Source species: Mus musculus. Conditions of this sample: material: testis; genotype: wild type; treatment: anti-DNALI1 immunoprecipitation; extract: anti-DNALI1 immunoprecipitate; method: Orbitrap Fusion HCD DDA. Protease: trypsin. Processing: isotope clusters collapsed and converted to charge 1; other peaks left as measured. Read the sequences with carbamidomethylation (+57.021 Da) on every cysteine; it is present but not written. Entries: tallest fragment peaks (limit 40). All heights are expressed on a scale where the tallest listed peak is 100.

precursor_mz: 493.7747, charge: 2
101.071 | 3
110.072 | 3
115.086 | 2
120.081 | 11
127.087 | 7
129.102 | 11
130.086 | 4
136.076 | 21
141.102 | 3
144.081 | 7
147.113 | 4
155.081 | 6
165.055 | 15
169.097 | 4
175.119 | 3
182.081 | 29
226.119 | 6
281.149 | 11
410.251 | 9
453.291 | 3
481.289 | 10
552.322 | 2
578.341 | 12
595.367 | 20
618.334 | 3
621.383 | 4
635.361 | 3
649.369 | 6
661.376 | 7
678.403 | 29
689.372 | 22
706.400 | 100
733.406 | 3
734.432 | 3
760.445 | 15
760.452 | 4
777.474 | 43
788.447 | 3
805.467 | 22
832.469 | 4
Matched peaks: 182.081 y1 +Y, 281.149 y2 +V, 733.406 y6, 832.469 y7 +V, 155.081 b2 +GP, 410.251 b4 +VR, 481.289 b5 +A, 578.341 b6 +P, 706.400 b7 +Q, 805.467 b8 +V, 689.372 b7-17, 788.447 b8-17, 127.087 a2, 453.291 a5, 678.403 a7, 777.474 a8, 141.102 int AP-28, 169.097 int AP, 226.119 int PQ, 101.071 imm(Q), 136.076 imm(Y)
Possible identities:
* GPVRAPQVY (0.99)
Modified residues: none
Chemical formula: C45H71N13O12
Calculated monoisotopic mass: 985.5345 Da
Backbone bonds with an ion: 7 of 8
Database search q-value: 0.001
Order taken from the database: G1-P2